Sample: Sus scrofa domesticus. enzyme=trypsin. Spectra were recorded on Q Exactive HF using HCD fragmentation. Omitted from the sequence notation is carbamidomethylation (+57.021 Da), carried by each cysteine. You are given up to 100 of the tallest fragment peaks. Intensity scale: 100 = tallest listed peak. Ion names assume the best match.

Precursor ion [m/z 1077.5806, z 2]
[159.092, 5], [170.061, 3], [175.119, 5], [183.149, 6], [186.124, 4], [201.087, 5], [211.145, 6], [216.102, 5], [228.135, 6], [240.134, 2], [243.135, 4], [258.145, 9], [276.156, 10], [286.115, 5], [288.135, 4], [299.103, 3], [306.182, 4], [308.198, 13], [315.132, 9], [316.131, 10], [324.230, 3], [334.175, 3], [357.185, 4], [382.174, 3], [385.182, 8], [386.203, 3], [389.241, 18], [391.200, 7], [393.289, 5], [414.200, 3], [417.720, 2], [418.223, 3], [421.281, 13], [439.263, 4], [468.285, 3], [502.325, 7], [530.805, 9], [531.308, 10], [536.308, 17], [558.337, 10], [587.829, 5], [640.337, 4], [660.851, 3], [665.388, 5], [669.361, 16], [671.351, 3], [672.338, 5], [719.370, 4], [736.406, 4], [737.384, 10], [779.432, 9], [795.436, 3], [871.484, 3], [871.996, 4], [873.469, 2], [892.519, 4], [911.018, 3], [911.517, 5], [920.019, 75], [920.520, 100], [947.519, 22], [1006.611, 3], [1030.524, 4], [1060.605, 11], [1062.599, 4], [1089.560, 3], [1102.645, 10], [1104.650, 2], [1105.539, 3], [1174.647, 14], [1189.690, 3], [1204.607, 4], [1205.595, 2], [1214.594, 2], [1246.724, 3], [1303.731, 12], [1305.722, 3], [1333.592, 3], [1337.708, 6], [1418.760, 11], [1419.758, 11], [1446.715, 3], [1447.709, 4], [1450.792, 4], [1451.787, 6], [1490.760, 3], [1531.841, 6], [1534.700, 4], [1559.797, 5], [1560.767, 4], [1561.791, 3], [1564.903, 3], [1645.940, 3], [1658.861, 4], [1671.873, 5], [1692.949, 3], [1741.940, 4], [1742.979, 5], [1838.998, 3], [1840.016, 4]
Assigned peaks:
mz,ion
276.156,y2 +EK
389.241,y3 +I
502.325,y4 +I
665.388,y5 +Y
779.432,y6 +N
892.519,y7 +I
1102.645,y9 +PI
1189.690,y10 +S
1303.731,y12 +GG
1418.760,y13 +D
1531.841,y14 +I
871.484,y16^2+ +PL
920.019,y17^2+ +P
316.131,b2 +WE
736.406,b6
258.145,y2-H2O
911.018,y17-H2O^2+
288.135,a2
308.198,internal PPL
324.230,internal PLI
391.200,internal INY
421.281,internal PPLI
536.308,internal PPLID
159.092,Imm-W
911.517,y17-H2O^2+ M+1
920.520,y17^2+ M+1
1419.758,y13 M+1
Leading candidate: WEPPLIDGGSPIINYIIEK [secure]
Mods: none; Molecular formula: C102H156N22O29; Precursor error: +2.7 ppm; Bond coverage: 13 of 18; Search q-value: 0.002; Cleavage: one end was not made by the enzyme; Order taken from the database: W1-E2, P4-L5, P11-I12, E18-K19